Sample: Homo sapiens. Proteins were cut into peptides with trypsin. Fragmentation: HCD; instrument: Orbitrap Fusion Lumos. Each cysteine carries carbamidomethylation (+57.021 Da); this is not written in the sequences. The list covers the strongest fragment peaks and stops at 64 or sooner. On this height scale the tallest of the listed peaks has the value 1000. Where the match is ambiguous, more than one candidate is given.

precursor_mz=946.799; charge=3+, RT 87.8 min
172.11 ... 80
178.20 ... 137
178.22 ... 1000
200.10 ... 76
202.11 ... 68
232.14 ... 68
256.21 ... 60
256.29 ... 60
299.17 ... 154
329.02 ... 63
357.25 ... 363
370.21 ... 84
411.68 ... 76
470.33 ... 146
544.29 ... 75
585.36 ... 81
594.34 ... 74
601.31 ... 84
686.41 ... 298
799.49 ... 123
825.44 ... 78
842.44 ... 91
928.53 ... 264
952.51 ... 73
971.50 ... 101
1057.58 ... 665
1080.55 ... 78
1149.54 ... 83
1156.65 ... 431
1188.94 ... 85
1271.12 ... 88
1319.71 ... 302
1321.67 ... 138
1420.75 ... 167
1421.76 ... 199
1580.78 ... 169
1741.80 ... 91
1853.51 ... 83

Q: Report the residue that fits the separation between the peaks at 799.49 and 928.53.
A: Gap 129.04: glutamate (E), residue mass 129.04.

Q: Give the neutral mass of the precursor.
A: Mass (neutral) 2837.375 Da, computed as (m/z − 1.00728) × 3.

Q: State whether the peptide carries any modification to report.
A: Yes. Reportable: a diglycine remnant of ubiquitin on K5.

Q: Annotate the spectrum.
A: 172.11 (a2) | 200.10 (b2) | 299.17 (b3) | 357.25 (y3) | 370.21 (b4) | 470.33 (y4) | 544.29 (int VAK[+114.0429]M) | 585.36 (y5) | 594.34 (b5-H2O) | 601.31 (int K[+114.0429]MVQ) | 686.41 (y6) | 799.49 (y7) | 842.44 (b7) | 928.53 (y8) | 952.51 (b8-H2O) | 1057.58 (y9) | 1080.55 (b9-H2O) | 1156.65 (y10) | 1319.71 (y11) | 1420.75 (y12) | 1421.76 (y12 isotope) | 1580.78 (y13)

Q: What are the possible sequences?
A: QAVAK[+114.0429]MVQQCCTYVEEITDLPIK - 0.99

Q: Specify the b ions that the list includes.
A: b2, b3, b4 and b7.

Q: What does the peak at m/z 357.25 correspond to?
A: m/z 357.25, ion y3, the last 3 residues (PIK), charge 1+.

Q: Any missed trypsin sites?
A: Missed cleavages: none.